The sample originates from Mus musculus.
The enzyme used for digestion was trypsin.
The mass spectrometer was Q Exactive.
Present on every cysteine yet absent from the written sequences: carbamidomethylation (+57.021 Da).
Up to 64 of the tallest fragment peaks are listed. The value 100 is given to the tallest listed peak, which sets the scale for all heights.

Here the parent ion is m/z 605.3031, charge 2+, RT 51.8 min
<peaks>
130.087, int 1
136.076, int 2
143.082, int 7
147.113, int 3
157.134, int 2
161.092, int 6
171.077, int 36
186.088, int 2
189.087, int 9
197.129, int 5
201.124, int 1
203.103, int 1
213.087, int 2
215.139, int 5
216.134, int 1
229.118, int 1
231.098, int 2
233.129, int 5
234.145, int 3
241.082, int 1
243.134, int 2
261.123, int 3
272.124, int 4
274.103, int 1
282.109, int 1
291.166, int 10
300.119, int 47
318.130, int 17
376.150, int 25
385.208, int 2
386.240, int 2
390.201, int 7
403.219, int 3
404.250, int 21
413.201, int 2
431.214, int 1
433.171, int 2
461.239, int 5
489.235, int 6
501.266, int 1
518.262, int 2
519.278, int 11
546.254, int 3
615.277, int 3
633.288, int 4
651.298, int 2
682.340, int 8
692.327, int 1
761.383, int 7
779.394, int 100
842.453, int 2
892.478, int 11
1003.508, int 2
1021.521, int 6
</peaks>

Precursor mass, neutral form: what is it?
Take the m/z, subtract 1.00728, multiply what remains by 2, and you get 1208.592 Da.

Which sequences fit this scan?
STEIPYDLGSK - firm, 99%

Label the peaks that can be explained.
[(130.087, "y1-NH3"), (136.076, "Y immonium"), (147.113, "y1"), (161.092, "a2"), (171.077, "b2-H2O"), (189.087, "b2"), (201.124, "int. DL-CO"), (203.103, "int. TE-CO"), (213.087, "int. TE-H2O"), (215.139, "int. EI-CO"), (216.134, "y2-H2O"), (229.118, "int. DL"), (231.098, "int. TE"), (233.129, "int. PY-CO"), (234.145, "y2"), (243.134, "int. EI"), (261.123, "int. PY"), (291.166, "y3"), (300.119, "b3-H2O"), (318.130, "b3"), (376.150, "int. PYD"), (386.240, "y4-H2O"), (390.201, "y7 2+"), (403.219, "a4"), (404.250, "y4"), (413.201, "b4-H2O"), (431.214, "b4"), (489.235, "int. IPYD"), (501.266, "y5-H2O"), (519.278, "y5"), (546.254, "int. PYDLG"), (633.288, "int. PYDLGS"), (682.340, "y6"), (761.383, "y7-H2O"), (779.394, "y7"), (892.478, "y8"), (1003.508, "y9-H2O"), (1021.521, "y9")]

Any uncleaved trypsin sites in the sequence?
No.

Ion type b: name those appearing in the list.
b2, b3 and b4.

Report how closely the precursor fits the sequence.
The calculated value is m/z 605.3035, and the resulting error is -0.7 ppm.